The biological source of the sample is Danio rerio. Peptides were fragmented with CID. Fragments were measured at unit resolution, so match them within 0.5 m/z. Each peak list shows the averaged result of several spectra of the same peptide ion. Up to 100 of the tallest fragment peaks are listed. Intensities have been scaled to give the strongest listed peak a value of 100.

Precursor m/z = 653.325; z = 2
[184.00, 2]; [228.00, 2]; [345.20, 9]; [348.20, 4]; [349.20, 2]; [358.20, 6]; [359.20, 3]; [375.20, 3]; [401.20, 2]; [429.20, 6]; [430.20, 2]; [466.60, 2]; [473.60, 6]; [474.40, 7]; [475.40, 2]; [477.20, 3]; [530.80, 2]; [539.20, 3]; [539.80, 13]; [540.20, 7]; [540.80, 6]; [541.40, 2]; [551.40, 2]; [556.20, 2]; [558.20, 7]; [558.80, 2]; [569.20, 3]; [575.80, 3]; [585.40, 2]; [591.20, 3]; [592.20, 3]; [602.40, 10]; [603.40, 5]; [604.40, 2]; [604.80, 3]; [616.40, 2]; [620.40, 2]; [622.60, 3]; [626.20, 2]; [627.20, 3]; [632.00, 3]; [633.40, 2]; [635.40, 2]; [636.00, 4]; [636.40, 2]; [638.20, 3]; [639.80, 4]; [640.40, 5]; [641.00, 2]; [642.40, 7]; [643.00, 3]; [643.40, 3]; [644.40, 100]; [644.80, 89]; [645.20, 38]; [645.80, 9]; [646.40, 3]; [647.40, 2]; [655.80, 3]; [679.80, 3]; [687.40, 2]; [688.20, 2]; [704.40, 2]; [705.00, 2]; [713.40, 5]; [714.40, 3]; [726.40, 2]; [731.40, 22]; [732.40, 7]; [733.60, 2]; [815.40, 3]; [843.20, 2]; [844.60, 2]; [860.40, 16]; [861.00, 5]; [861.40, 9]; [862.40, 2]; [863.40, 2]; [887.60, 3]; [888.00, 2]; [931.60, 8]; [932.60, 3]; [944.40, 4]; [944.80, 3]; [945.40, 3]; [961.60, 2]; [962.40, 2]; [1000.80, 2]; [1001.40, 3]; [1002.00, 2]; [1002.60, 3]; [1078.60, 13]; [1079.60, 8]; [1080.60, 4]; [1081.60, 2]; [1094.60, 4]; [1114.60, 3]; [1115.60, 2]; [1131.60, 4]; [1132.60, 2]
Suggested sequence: QVFAEEQEGLR (99%)
Modified residues: none
Elemental formula: C56H88N16O20
Calculated mass: 1304.6361 Da
Matched intensity: 45%
Bond coverage: 8 of 10
Ions assigned:
644.40: p-H2O(2+)
731.40: y6
860.40: y7
539.80: y9(2+)
1078.60: y9
602.40: y5
345.20: y3
1079.60: y9 13C
931.60: y8
732.40: y6 13C
474.40: y4
429.20: b4-NH3
358.20: b3-NH3
603.40: y5 13C
713.40: y6-H2O
1131.60: b10
944.40: b8-NH3
932.60: y8 13C
815.40: b7-NH3
1001.40: b9-NH3
1114.60: b10-NH3
375.20: b3
430.20: b4-NH3 13C
475.40: y4 13C
961.60: b8
687.40: b6-NH3
1115.60: b10-NH3 13C
585.40: y5-NH3
1132.60: b10 13C
704.40: b6